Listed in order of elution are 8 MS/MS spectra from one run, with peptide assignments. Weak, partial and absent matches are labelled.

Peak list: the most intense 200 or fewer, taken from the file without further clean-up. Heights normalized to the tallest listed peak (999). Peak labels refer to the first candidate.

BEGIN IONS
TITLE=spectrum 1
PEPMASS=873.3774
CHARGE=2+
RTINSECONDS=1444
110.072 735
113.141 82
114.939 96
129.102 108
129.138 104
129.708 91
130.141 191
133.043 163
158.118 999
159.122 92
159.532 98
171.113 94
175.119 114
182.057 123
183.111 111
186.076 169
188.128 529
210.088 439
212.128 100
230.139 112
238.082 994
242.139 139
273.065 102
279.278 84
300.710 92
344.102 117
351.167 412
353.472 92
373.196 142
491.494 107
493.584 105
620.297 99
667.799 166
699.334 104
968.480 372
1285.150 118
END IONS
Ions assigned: no ion series assigned
Sequence: no peptide assigned

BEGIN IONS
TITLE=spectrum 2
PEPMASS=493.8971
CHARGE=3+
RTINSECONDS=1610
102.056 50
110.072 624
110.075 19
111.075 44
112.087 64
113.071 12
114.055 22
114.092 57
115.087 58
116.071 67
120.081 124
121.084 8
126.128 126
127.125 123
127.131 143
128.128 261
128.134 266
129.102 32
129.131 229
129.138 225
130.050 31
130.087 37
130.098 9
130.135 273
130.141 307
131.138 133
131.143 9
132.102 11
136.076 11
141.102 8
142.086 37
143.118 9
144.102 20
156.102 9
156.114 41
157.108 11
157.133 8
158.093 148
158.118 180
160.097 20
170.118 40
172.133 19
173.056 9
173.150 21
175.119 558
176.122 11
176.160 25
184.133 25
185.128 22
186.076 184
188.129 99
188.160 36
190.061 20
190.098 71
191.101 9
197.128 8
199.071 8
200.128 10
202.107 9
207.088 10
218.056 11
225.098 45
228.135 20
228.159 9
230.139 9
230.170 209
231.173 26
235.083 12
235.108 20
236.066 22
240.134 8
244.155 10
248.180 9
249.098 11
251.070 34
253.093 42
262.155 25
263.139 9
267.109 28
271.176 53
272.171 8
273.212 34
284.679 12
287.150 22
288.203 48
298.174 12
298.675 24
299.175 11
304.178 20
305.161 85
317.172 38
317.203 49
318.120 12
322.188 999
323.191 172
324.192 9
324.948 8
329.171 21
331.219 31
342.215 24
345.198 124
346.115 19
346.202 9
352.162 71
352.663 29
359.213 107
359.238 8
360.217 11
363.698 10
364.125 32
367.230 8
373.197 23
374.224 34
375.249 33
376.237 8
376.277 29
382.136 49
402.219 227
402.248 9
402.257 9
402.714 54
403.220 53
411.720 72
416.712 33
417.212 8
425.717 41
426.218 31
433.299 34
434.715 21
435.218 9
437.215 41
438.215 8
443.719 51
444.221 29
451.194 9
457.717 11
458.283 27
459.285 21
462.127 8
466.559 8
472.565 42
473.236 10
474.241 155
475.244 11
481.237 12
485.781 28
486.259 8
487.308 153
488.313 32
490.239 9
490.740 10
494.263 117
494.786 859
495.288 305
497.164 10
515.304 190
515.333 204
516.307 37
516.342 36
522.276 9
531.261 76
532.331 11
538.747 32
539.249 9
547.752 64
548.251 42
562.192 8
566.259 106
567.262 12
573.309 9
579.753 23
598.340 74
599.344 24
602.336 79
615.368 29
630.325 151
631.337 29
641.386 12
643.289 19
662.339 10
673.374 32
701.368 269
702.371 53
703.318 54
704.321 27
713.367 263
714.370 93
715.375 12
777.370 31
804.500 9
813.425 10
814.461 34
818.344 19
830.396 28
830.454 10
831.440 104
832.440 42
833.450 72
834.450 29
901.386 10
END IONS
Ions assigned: no ion series assigned
Sequence: no confident match

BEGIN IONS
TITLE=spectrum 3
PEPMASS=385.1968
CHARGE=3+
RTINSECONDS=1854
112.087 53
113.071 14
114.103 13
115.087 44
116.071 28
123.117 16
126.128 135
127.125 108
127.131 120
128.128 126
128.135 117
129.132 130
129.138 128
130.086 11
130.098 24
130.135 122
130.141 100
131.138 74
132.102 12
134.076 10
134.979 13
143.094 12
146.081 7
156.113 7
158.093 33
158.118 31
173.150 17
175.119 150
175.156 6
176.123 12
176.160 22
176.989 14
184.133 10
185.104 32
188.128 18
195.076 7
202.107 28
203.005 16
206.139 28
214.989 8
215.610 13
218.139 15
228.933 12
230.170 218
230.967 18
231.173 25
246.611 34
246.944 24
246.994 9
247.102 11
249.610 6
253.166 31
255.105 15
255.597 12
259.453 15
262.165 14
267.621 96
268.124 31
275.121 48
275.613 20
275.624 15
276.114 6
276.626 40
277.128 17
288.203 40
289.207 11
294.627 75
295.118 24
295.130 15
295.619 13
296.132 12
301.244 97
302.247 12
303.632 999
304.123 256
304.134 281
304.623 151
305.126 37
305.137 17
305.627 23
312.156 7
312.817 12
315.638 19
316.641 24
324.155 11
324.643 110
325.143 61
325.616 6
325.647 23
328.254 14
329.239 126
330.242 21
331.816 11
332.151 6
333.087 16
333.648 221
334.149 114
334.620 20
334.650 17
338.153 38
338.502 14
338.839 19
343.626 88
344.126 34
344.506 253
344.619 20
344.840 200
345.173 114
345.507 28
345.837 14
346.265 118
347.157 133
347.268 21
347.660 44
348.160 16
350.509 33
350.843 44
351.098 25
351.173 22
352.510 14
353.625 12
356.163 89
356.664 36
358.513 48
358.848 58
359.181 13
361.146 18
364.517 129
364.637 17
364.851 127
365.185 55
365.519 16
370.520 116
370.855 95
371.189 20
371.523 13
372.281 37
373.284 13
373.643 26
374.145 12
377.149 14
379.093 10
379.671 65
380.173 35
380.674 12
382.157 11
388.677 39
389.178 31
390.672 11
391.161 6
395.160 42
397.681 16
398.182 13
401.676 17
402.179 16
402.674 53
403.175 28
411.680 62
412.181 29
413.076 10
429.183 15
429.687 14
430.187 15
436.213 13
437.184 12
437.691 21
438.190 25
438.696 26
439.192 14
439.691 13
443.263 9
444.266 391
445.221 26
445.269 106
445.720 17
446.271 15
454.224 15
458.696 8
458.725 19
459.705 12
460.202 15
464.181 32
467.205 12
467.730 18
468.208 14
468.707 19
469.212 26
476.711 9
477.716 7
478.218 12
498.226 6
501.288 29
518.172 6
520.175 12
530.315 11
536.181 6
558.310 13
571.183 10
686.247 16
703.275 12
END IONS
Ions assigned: no ion series assigned
Sequence: unidentified

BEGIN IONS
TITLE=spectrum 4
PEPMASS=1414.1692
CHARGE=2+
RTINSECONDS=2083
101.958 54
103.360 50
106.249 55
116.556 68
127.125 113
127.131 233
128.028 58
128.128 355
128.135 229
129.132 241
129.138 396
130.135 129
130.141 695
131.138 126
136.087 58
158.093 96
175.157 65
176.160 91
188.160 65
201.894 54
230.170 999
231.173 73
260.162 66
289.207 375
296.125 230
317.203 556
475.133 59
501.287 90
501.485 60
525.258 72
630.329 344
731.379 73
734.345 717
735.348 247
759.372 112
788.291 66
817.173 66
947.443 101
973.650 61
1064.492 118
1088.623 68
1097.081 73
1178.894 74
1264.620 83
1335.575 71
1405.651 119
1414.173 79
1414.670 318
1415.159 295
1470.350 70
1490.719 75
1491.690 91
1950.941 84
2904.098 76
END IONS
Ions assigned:
734.35  y_8
1064.49  y_12
1264.62  y_14
1490.72  y_16
317.20  b_1
501.29  b_3
630.33  b_4
759.37  b_5
947.44  b_7
158.09  y_1-17
289.21  a_1
731.38  a_5
1405.65  precursor-17^2
1414.17  precursor^2
230.17  whole tag
127.13  reporter ion
127.13  reporter ion
128.13  reporter ion
128.14  reporter ion
129.13  reporter ion
129.14  reporter ion
130.14  reporter ion
130.14  reporter ion
131.14  reporter ion
231.17  whole tag+i
735.35  y_8+i
Sequence: [+229.1629]-SPSEESTTTTSPESISGSVPSSGSSGR
Conf.: 0.90
Could also be: none found

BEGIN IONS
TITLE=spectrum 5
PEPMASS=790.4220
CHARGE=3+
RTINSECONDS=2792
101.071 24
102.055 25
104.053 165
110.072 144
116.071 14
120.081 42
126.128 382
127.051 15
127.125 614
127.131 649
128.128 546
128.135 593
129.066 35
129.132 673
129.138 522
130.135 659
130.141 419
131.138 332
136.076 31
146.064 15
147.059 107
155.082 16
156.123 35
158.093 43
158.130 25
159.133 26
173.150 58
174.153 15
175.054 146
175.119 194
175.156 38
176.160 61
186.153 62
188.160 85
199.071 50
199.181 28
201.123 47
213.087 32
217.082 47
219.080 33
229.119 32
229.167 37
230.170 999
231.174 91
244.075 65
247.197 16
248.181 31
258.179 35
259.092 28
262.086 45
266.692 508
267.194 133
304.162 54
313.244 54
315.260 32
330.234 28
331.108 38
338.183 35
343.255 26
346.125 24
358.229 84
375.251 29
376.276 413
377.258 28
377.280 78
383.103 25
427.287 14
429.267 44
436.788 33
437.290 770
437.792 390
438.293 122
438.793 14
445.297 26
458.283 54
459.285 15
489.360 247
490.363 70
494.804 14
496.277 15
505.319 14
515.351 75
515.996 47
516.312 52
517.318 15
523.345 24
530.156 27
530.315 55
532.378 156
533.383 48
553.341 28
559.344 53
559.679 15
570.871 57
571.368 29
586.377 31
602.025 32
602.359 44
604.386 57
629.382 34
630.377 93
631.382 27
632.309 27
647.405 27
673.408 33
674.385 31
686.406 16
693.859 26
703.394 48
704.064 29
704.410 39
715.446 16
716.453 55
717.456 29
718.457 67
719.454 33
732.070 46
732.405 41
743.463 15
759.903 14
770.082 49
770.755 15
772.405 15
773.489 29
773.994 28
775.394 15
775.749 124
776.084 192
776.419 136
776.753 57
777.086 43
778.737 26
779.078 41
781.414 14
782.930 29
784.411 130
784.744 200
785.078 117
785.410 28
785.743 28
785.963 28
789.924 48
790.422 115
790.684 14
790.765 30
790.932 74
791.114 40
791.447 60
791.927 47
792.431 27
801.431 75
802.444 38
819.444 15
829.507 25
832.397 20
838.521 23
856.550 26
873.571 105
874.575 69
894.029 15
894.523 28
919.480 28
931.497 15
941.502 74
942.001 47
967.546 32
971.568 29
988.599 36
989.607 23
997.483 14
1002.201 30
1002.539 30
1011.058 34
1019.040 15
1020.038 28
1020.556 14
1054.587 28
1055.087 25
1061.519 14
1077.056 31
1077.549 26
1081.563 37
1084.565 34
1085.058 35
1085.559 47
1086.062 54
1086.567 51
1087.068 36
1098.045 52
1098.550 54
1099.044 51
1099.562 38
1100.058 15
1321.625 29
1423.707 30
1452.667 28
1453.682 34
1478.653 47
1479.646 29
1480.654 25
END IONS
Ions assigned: no ion series assigned
Sequence: unknown

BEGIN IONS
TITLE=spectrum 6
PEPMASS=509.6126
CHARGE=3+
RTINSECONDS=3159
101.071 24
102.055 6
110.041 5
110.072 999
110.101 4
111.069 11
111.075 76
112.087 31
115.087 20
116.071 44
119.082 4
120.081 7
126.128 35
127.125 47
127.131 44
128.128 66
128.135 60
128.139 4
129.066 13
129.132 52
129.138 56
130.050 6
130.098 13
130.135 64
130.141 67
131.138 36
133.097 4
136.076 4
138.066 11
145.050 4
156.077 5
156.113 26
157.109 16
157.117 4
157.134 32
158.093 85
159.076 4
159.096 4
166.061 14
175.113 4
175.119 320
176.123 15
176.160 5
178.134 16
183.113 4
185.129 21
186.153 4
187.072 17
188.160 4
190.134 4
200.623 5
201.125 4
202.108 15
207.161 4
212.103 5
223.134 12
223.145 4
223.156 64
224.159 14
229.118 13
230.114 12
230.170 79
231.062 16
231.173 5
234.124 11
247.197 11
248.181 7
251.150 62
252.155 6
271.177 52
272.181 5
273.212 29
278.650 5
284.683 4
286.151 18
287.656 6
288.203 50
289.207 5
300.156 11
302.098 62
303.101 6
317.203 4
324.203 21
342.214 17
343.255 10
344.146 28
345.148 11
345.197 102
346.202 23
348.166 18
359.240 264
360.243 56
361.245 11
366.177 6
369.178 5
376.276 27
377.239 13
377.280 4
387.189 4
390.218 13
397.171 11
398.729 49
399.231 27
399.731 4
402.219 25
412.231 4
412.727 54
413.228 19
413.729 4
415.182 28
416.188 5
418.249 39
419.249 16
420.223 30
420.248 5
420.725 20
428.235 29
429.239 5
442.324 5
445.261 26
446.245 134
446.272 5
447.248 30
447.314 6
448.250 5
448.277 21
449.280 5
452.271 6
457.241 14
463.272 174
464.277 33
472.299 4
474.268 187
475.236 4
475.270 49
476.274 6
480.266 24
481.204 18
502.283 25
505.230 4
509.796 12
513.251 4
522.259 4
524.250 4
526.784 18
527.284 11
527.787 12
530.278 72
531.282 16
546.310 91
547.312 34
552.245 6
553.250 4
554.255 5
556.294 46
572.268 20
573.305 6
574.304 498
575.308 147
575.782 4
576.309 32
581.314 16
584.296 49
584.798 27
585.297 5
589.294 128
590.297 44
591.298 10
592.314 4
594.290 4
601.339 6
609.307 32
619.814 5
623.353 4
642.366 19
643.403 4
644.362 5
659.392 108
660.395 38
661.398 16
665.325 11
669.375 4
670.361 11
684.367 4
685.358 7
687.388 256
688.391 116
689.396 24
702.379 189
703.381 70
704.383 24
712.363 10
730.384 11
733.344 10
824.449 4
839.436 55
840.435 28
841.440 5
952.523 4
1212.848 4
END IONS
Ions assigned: no ion series assigned
Sequence: unknown

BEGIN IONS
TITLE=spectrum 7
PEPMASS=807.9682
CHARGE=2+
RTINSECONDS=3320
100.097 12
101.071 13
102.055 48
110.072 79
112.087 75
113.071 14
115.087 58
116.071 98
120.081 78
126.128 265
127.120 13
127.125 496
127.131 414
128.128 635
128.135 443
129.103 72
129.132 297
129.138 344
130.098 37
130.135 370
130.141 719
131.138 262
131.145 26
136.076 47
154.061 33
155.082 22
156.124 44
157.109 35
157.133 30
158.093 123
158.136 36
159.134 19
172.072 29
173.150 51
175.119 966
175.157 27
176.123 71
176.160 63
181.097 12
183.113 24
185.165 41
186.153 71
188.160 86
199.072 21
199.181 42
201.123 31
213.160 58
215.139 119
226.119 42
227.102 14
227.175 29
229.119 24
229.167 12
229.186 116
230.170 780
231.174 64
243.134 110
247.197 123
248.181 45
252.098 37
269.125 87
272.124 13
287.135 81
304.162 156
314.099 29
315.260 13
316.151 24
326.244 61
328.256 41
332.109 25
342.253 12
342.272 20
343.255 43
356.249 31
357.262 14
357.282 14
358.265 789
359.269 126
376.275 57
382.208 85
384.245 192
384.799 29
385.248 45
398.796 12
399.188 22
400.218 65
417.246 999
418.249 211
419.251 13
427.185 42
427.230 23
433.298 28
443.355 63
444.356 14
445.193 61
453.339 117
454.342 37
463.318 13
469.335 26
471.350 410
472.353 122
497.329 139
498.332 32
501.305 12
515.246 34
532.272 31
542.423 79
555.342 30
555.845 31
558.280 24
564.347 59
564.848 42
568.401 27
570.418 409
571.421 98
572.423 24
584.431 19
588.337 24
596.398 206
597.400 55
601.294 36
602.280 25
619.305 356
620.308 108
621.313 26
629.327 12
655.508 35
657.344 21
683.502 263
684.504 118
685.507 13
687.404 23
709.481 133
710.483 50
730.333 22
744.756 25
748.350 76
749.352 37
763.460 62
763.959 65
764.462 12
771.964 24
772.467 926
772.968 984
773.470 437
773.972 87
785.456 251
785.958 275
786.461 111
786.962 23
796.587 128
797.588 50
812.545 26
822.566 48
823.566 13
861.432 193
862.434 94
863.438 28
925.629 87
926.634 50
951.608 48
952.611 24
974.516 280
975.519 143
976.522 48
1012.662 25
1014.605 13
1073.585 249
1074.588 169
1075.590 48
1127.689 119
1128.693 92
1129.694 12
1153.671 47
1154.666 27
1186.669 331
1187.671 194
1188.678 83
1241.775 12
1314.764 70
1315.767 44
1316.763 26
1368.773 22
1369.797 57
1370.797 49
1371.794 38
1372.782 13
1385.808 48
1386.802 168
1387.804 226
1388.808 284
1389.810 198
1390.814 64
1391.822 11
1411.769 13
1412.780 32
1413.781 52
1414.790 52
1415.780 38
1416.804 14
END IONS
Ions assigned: no ion series assigned
Sequence: unidentified

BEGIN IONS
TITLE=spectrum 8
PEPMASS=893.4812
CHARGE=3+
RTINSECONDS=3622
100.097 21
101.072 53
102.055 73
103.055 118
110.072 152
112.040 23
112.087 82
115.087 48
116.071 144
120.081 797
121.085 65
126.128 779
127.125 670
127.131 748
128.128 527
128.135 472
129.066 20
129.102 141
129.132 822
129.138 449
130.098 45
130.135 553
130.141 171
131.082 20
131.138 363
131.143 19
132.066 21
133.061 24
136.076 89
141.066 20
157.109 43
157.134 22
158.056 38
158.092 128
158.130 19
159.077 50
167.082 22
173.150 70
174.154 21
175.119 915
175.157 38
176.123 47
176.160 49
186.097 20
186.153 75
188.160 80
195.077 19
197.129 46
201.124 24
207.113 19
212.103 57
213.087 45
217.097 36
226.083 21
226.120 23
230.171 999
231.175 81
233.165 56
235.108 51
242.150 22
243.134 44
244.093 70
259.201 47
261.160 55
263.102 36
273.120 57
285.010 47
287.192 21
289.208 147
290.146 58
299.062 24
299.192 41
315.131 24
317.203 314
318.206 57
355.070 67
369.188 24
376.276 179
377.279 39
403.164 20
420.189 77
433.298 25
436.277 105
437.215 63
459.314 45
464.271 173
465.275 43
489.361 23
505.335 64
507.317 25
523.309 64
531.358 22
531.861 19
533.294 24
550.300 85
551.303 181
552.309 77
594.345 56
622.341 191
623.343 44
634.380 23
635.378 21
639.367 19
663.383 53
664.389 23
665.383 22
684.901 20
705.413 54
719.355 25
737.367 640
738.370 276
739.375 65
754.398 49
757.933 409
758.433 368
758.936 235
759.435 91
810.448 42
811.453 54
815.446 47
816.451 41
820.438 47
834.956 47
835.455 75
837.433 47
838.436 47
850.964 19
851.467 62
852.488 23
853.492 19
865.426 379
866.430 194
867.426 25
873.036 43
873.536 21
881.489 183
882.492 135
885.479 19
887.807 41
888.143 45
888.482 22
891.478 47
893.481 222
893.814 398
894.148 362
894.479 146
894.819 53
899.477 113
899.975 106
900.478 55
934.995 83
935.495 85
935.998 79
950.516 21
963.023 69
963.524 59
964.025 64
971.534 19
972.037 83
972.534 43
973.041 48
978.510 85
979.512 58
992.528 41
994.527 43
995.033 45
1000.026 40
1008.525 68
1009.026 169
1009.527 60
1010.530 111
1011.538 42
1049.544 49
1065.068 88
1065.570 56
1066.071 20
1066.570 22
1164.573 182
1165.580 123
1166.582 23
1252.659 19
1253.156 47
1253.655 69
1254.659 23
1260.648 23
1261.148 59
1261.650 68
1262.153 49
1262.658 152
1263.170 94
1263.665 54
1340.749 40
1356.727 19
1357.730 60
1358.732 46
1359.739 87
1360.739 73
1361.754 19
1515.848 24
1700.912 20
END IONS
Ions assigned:
175.12  y_1
290.15  y_2
437.22  y_3
550.30  y_4
663.38  y_5
810.45  y_6
881.49  y_7
1010.53  y_8
757.93  y_10^2
815.45  y_11^2
1700.91  y_12
850.96  y_12^2
971.53  y_14^2
317.20  b_1
464.27  b_2
551.30  b_3
622.34  b_4
737.37  b_5
865.43  b_6
978.51  b_7
1049.54  b_8
1164.57  b_9
834.96  b_11^2
899.48  b_12^2
935.00  b_13^2
1008.53  b_14^2
1065.07  b_15^2
1252.66  b_18^2
157.11  y_1-18
158.09  y_1-17
273.12  y_2-17
420.19  y_3-17
992.53  y_8-18
963.02  y_14-17^2
533.29  b_3-18
719.36  b_5-18
289.21  a_1
436.28  a_2
523.31  a_3
594.35  a_4
837.43  a_6
950.52  a_7
887.81  precursor-17^3
893.48  precursor^3
131.08  internal SA-28
141.07  internal SA-18
159.08  internal SA
207.11  internal FS-28
217.10  internal FS-18
233.17  internal FL-28
235.11  internal FS
242.15  internal QI
244.09  internal DQ
261.16  internal FL
263.10  internal DF
315.13  internal ADQ
505.34  internal FK[+229.1629]
634.38  internal FK[+229.1629]E
705.41  internal FK[+229.1629]EA
101.07  imm. Q
102.06  imm. E
112.09  imm. R-17
120.08  imm. F
230.17  whole tag
126.13  reporter ion
127.13  reporter ion
127.13  reporter ion
128.13  reporter ion
128.14  reporter ion
129.13  reporter ion
129.14  reporter ion
130.14  reporter ion
130.14  reporter ion
131.14  reporter ion
131.14  reporter ion
121.09  imm. F+i
176.12  y_1+i
231.18  whole tag+i
318.21  b_1+i
465.28  b_2+i
552.31  b_3+i
623.34  b_4+i
664.39  y_5+i
738.37  b_5+i
739.38  b_5+2i
758.43  y_10^2+i
758.94  y_10^2+2i
759.44  y_10^2+3i
835.46  b_11^2+i
838.44  a_6+i
866.43  b_6+i
867.43  b_6+2i
882.49  y_7+i
888.14  precursor-17^3+i
888.48  precursor-17^3+2i
893.81  precursor^3+i
894.15  precursor^3+2i
894.48  precursor^3+3i
899.98  b_12^2+i
900.48  b_12^2+2i
935.50  b_13^2+i
936.00  b_13^2+2i
963.52  y_14-17^2+i
964.03  y_14-17^2+2i
979.51  b_7+i
1011.54  y_8+i
1065.57  b_15^2+i
1066.07  b_15^2+2i
1066.57  b_15^2+3i
1165.58  b_9+i
1166.58  b_9+2i
1253.16  b_18^2+i
1253.66  b_18^2+2i
Sequence: [+229.1629]-SFSADQIADFK[+229.1629]EAFLLFDR
Conf.: 0.99
Could also be: none found

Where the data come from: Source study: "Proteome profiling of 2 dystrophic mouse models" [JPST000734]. Sample species: Mus musculus. Sample conditions: strain: C57BL/6 background; material: tibialis anterior muscle; health: mixed: healthy and Duchenne muscular dystrophy models; time: 16 weeks of age; multiplexed genotypes: wild type, mdx, mdx52 (3 mice each); fraction: IEF fraction 30. Digestion was done with trypsin. Fragmentation: HCD; instrument: Q Exactive.